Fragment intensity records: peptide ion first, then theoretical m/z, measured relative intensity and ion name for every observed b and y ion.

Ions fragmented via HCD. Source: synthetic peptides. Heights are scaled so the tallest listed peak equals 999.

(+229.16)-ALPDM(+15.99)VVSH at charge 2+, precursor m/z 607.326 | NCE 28
156.077 959 y1
243.109 999 y2
301.207 90 b1
342.177 220 y3
414.291 360 b2
441.246 30 y4
588.281 120 y5
626.371 470 b4
773.406 480 b5
800.361 60 y7
872.475 619 b6
913.445 30 y8
971.543 789 b7
1058.575 569 b8

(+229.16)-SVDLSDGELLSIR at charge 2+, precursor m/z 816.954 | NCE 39
175.119 460 y1
288.203 100 y2
317.202 330 b1
375.235 60 y3
416.271 140 b2
488.319 70 y4
531.298 699 b3
601.403 250 y5
644.382 170 b4
731.414 70 b5
787.467 999 y7
846.441 390 b6
902.494 60 y8
903.462 150 b7
989.526 130 y9
1032.505 410 b8
1102.610 380 y10
1145.589 210 b9
1217.637 140 y11
1316.706 90 y12

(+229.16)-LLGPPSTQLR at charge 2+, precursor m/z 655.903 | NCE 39
175.119 420 y1
288.203 50 y2
343.254 999 b1
399.727 30 y7²⁺
416.262 40 y3
456.338 450 b2
513.360 589 b3
517.309 30 y4
604.341 20 y5
610.413 40 b4
701.394 70 y6
794.497 70 b6
798.447 210 y7
855.468 360 y8
895.545 60 b7
968.552 320 y9
1023.604 60 b8
1136.688 50 b9

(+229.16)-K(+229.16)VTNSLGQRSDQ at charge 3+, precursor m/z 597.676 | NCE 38
147.076 999 y1
294.218 460 b1²⁺
343.752 220 b2²⁺
394.276 460 b3²⁺
451.297 260 b4²⁺
494.813 420 b5²⁺
551.355 360 b6²⁺
579.866 200 b7²⁺
587.428 140 b1
643.895 320 b8²⁺
690.317 300 y6
765.462 320 b10²⁺
803.401 200 y7
890.433 480 y8
1004.476 140 y9
1105.523 180 y10
1204.592 80 y11

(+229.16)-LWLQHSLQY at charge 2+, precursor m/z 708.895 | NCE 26
310.140 140 y2
343.254 50 b1
423.224 40 y3
454.271 210 b5²⁺
497.787 609 b6²⁺
510.256 30 y4
529.334 60 b2
554.329 310 b7²⁺
618.359 999 b8²⁺
642.418 110 b3
647.315 100 y5
770.476 330 b4
775.373 10 y6
907.535 150 b5
994.567 110 b6
1074.537 20 y8
1107.651 90 b7

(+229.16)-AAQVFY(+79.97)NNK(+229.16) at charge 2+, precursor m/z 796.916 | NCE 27
301.207 729 b1
372.244 559 b2
376.276 999 y1
490.319 759 y2
500.303 809 b3
599.371 709 b4
604.362 170 y3
746.440 240 b5
847.391 160 y4
989.469 180 b6
994.460 430 y5
1093.528 380 y6
1292.624 200 y8

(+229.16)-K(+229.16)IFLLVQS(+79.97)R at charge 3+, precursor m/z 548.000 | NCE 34
175.119 200 y1
294.218 450 b1²⁺
350.760 420 b2²⁺
424.294 579 b3²⁺
480.836 649 b4²⁺
537.378 999 b5²⁺
586.912 569 b6²⁺
587.428 350 b1
650.941 110 b7²⁺

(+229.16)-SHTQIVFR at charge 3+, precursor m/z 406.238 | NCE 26
175.119 250 y1
211.132 10 y3²⁺
227.634 320 b2²⁺
267.674 20 y4²⁺
278.158 280 b3²⁺
317.202 120 b1
322.187 220 y2
331.703 20 y5²⁺
342.187 480 b4²⁺
382.227 70 y6²⁺
398.729 140 b5²⁺
421.256 699 y3
448.264 30 b6²⁺
454.261 629 b2
521.798 40 b7²⁺
534.340 999 y4
555.309 170 b3
662.398 430 y5
683.367 60 b4
763.446 100 y6

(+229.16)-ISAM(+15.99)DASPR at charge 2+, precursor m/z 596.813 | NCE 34
175.119 60 y1
272.172 90 y2
343.254 210 b1
359.204 30 y3
430.241 999 y4
501.323 50 b3
545.268 30 y5
763.386 240 b5
834.423 30 b6
850.372 60 y8
921.455 60 b7